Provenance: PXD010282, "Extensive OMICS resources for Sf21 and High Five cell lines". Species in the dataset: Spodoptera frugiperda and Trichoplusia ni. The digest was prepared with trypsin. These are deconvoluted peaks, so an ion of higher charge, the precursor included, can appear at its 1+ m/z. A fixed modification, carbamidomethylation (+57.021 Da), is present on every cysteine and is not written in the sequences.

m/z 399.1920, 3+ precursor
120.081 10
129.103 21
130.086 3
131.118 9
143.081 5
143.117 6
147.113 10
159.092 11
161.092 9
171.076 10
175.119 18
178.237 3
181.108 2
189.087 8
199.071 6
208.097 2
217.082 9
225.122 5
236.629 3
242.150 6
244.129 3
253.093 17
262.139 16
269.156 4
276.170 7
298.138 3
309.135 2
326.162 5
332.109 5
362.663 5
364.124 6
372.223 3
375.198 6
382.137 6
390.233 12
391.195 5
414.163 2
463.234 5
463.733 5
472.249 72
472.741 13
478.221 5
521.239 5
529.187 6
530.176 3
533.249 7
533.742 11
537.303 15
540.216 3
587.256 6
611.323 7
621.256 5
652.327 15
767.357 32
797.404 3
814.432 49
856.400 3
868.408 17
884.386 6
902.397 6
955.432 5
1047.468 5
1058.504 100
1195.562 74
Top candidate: HDEWRPAER - 0.99
Modified residues: none
Molecular formula: C51H74N18O16
Calculated monoisotopic mass: 1194.5530 Da
Precursor mass error: +1.0 ppm
Matched intensity: 54%
Cleavages seen: 6 of 8
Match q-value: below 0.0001
What each peak is: {"y1": 175.119, "y3": 375.198, "y4": 472.249, "y4++": 236.629, "y6": 814.432, "y8": 1058.504, "b2": 253.093, "b3": 382.137, "b5++": 362.663, "y5-NH3": 611.323, "y6-NH3": 797.404, "y7-H2O++": 463.234, "y7-NH3++": 463.733, "y8-NH3++": 521.239, "b3-H2O": 364.124, "precursor": 1195.562, "internal-PAE": 298.138, "internal-DEWR": 587.256, "immonium W": 159.092}